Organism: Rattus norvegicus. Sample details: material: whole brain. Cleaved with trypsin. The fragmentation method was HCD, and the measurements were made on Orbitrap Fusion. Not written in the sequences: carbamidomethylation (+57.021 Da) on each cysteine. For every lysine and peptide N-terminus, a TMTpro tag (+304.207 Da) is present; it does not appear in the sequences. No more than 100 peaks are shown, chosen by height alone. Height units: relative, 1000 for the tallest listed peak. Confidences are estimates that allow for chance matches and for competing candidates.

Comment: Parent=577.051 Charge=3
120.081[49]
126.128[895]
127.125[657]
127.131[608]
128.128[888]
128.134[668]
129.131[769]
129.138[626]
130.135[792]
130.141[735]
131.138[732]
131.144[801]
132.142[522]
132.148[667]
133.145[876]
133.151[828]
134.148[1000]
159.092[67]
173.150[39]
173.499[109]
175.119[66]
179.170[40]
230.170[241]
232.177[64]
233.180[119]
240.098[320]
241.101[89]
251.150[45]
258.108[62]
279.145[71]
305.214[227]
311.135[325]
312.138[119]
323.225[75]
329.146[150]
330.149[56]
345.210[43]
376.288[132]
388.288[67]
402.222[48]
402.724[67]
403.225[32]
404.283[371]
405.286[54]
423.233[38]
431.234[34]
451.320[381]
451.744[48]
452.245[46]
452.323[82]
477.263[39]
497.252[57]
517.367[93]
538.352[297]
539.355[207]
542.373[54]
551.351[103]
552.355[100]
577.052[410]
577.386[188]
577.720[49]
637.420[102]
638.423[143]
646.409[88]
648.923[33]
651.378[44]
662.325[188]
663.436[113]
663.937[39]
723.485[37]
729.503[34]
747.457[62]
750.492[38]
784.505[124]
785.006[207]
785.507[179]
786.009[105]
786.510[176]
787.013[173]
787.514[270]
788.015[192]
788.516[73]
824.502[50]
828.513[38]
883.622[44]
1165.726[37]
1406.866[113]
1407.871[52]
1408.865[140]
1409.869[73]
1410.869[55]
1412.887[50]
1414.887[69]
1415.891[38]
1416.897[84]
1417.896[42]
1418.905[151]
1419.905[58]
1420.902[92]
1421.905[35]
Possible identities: {"VIETVKK": "near certain, 99%"}
Modified residues: only the fixed ones
Bond coverage: 6 of 6
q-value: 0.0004
Taxon: Rattus norvegicus
Observed mass: 1728.131 Da
Stretches of unproven order: none
Ions assigned:
- reporter, 126.128
- reporter, 127.125
- reporter, 127.131
- reporter, 128.128
- reporter, 128.134
- reporter, 129.131
- reporter, 129.138
- reporter, 130.135
- reporter, 130.141
- reporter, 131.138
- reporter, 131.144
- reporter, 132.142
- reporter, 132.148
- reporter, 133.145
- reporter, 133.151
- reporter, 134.148
- whole tag, 305.214
- a1, 376.288
- b1, 404.283
- b1 isotope, 405.286
- y1, 451.320
- y1 isotope, 452.323
- b2, 517.367
- y4++, 542.373
- precursor+++, 577.052
- precursor+++ isotope, 577.386
- precursor+++ 2nd isotope, 577.720
- b3, 646.409
- y6++, 663.436
- y6++ isotope, 663.937
- b4, 747.457
- b5-H2O, 828.513
- y2, 883.622